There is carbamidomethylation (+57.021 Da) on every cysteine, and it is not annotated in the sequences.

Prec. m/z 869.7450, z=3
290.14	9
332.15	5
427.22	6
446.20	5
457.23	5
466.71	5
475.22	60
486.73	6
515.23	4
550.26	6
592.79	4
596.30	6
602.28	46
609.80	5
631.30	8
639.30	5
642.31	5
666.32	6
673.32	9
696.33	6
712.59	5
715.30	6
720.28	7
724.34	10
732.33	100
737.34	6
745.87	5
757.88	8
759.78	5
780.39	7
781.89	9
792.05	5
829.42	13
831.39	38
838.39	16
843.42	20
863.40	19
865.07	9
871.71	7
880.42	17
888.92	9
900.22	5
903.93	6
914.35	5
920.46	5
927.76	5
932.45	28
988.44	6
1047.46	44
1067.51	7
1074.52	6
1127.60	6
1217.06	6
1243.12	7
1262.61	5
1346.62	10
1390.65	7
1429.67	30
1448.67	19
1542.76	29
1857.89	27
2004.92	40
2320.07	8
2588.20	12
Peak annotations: y2 +DR (290.14) | y4 +GQ (475.22) | y6 +EQ (732.33) | y7 +V (831.39) | y8 +T (932.45) | y9 +D (1047.46) | y11++ +TL (631.30) | y12 +E (1390.65) | y20++ (1074.52) | b6 (602.28) | b9 +GLA (843.42) | b13 (1346.62) | b14++ +T (724.34) | b16++ +LD (838.39) | b17++ +T (888.92) | b19 +VE (2004.92) | b23++ (1217.06) | y6-NH3 (715.30) | y9-H2O++ (515.23) | y13-H2O++ (737.34) | b11-NH3++ (550.26) | b14-H2O (1429.67) | b15-H2O (1542.76) | b17-NH3++ (880.42) | b18-H2O (1857.89) | internal-TET (332.15)
Candidate: KTDDAAGLACLTETLDTVEQGQDR
P(correct): 0.99
Modifications: only the fixed ones; Chemical formula: C105H175N31O44S; Calculated mass: 2606.2130 Da; Intensity explained: 69%; Protein's organism: Caulobacter vibrioides; Observed mass: 2606.213 Da; Residues whose order the peaks leave open: K1-D4, G7-A9, C10-T12, G21-Q22

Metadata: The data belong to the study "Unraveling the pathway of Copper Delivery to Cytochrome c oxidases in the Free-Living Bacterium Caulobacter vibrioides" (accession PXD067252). The biological source of the sample is Caulobacter vibrioides NA1000. Experimental condition: strain: NA1000; material: whole cells. Proteins were cut into peptides with trypsin. Note that the instrument was timsTOF Pro.